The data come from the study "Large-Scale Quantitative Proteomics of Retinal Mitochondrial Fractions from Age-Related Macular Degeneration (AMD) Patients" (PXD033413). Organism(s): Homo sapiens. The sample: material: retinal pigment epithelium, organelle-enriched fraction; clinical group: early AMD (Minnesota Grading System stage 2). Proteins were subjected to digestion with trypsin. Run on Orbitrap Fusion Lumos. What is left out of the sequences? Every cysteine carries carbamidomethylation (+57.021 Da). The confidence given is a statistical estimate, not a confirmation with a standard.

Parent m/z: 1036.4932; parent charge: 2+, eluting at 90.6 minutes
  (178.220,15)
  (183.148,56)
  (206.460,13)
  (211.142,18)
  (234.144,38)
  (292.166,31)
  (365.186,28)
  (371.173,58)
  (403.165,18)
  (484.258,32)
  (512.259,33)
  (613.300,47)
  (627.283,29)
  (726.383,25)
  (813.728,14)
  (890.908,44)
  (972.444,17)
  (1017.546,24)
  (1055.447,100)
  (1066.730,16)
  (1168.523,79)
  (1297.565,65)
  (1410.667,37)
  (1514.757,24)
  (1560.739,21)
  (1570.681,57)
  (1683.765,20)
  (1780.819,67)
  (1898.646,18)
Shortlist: {"KYPICIELGQQDDFMSK": "confident"}
Formula: C91H142N22O29S2
Theoretical neutral mass: 2070.9754 Da
Error: -1.7 ppm
Explained intensity: 90%
Bond coverage: 12 of 16
Source protein: Testis-expressed protein 2 (TEX2, Q8IWB9)
Location: 632-648
Precursor neutral mass: 2070.972 Da
Residues whose order the peaks leave open: G9-D12, S16-K17
Identified fragments:
y9: 1055.447
y10: 1168.523
y15: 1780.819
y11: 1297.565
internal PIC: 371.173
y13: 1570.681
internal PI-CO: 183.148
internal PICIE: 613.300
y15++: 890.908
y2: 234.144
y12: 1410.667
y4: 512.259
internal PICI: 484.258
b2: 292.166
y5: 627.283
y3: 365.186
internal PICIEL: 726.383
b8: 1017.546
b13: 1560.739
y14: 1683.765
internal CIE: 403.165
internal PI: 211.142
y16++: 972.444